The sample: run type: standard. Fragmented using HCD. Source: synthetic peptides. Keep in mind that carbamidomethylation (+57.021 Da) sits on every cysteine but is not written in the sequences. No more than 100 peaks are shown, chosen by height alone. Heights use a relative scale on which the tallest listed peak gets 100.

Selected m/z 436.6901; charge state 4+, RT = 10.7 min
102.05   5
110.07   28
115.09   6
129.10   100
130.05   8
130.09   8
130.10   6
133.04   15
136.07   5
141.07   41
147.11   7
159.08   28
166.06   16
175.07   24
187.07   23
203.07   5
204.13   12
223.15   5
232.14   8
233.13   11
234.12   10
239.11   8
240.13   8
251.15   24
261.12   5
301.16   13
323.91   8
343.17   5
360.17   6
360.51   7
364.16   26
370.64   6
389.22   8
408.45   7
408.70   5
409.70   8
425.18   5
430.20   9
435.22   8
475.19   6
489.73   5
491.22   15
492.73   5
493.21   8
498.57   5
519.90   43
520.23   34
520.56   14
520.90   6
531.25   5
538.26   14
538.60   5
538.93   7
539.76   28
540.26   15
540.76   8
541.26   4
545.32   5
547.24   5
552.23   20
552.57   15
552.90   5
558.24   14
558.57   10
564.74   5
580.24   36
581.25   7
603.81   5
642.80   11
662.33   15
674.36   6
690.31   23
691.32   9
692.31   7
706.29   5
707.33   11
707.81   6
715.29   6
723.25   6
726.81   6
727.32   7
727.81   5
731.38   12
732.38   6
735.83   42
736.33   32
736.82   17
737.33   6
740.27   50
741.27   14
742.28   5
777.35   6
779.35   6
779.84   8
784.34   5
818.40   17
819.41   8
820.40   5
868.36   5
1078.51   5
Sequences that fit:
- ADSGERPYKCSECGK 0.99
Calculated mass: 1742.7352 Da | Matched intensity: 50% | Bond coverage: 12 of 14 | Order not fixed by the main ion series: G4-E5, P7-Y8
Annotated peaks: 147.11 [y1]; 204.13 [y2]; 364.16 [y3]; 493.21 [y4]; 580.24 [y5]; 740.27 [y6]; 370.64 [y6^2+]; 868.36 [y7]; 564.74 [y9^2+]; 642.80 [y10^2+]; 735.83 [y12^2+]; 779.35 [y13^2+]; 519.90 [y13^3+]; 558.24 [y14^3+]; 187.07 [b2]; 129.10 [y1-H2O]; 130.09 [y1-NH3]; 475.19 [y4-H2O]; 723.25 [y6-NH3]; 726.81 [y12-H2O^2+]; 727.32 [y12-NH3^2+]; 159.08 [a2]; 343.17 [int(GER)]; 389.22 [int(PYK)]; 430.20 [int(SGER)]; 545.32 [int(RPYK)]; 102.05 [immonium E]; 133.04 [immonium C(cam)]; 136.07 [immonium Y]; 130.10 [y1-H2O iso1]; 520.23 [y13^3+ iso1]; 558.57 [y14^3+ iso1]; 736.33 [y12^2+ iso1]; 736.82 [y12^2+ iso2]; 737.33 [y12^2+ iso3]; 741.27 [y6 iso1]; 742.28 [y6 iso2]